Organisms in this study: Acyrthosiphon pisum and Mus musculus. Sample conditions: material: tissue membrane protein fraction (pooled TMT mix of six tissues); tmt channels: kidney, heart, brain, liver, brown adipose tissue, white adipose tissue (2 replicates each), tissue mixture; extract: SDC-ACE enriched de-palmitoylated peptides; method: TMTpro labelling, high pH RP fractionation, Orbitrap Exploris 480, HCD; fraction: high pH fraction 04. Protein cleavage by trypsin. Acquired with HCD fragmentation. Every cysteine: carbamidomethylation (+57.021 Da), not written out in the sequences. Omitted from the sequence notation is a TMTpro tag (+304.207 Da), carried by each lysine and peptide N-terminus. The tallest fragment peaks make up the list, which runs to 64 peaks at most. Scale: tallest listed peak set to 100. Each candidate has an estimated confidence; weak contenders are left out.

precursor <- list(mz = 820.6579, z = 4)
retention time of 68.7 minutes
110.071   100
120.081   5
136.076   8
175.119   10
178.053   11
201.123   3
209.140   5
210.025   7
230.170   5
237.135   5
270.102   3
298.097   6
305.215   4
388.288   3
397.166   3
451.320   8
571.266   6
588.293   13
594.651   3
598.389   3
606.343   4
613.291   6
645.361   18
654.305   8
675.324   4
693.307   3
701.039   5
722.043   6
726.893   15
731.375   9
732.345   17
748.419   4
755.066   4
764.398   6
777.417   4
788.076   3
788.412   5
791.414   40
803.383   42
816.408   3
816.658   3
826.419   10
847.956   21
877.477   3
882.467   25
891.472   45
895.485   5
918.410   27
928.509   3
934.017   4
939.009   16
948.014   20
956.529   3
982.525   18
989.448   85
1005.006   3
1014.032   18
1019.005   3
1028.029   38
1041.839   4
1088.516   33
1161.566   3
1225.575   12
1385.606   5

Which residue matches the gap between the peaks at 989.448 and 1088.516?
It works out to 99.068, which fits valine (V) (residue mass 99.068).

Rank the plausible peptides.
1. ATEGNRVTGVYELSLCHVADAGSPGMQR: very strong, 99%

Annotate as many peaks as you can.
Imm-H at 110.071, Imm-Y at 136.076, y1 at 175.119, internal-VT at 201.123, internal-HV-CO at 209.140, internal-HV at 237.135, internal-CH-CO at 270.102, internal-CH at 298.097, cleaved tag at 305.215, internal-CHV at 397.166, y5-NH3 at 571.266, y5 at 588.293, b3 at 606.343, y12(2+) at 613.291, b10(2+) at 645.361, y6 at 675.324, y13(2+) at 693.307, b11(2+) at 726.893, b17(3+) at 731.375, y7 at 732.345, b18(3+) at 764.398, b19(3+) at 788.076, b19(3+) 13C at 788.412, b12(2+) at 791.414, y8 at 803.383, p-NH3(4+) at 816.408, p-NH3(4+) 13C at 816.658, b20(3+) at 826.419, b13(2+) at 847.956, b14-H2O(2+) at 882.467, b14(2+) at 891.472, y9 at 918.410, b15-H2O(2+) at 939.009, b15(2+) at 948.014, y10 at 989.448, b16(2+) at 1028.029, y11 at 1088.516, y12 at 1225.575, y13 at 1385.606